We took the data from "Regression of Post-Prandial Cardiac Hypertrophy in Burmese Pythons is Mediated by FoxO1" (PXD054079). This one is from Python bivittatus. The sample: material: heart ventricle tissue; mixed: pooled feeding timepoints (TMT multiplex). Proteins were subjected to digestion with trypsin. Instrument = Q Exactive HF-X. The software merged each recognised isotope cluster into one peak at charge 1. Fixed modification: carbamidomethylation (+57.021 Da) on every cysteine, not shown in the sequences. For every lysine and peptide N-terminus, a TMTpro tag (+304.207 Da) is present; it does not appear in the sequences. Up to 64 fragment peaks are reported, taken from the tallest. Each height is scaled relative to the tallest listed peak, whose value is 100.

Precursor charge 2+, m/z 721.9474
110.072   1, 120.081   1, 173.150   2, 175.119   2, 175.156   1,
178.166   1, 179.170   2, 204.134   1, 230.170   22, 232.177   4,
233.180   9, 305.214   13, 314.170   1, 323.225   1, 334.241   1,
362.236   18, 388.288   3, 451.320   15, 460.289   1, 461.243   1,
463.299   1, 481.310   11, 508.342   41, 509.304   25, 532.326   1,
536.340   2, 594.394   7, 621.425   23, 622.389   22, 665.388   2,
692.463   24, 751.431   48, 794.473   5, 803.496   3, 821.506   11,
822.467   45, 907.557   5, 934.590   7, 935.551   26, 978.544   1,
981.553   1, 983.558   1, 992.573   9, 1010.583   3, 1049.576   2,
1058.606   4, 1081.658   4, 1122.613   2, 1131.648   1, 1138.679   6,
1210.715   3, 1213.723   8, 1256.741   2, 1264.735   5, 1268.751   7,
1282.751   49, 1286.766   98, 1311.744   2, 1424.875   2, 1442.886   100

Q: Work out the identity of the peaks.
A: 451.320 -> y1 | 508.342 -> y2 | 621.425 -> y3 | 692.463 -> y4 | 821.506 -> y5 | 934.590 -> y6 | 1081.658 -> y7 | 362.236 -> b1 | 509.304 -> b2 | 622.389 -> b3 | 751.431 -> b4 | 822.467 -> b5 | 935.551 -> b6 | 992.573 -> b7 | 803.496 -> y5-H2O | 532.326 -> y7-H2O^2+ | 334.241 -> a1 | 481.310 -> a2 | 594.394 -> a3 | 794.473 -> a5 | 907.557 -> a6 | 1442.886 -> parent | 314.170 -> internal LEA | 461.243 -> internal FLEA | 120.081 -> F immonium | 305.214 -> intact tag

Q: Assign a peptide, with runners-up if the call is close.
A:
1. GFLEALGK	almost certain, 99%

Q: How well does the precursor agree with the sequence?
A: Since the calculated m/z is 721.9468, the error works out to +0.9 ppm.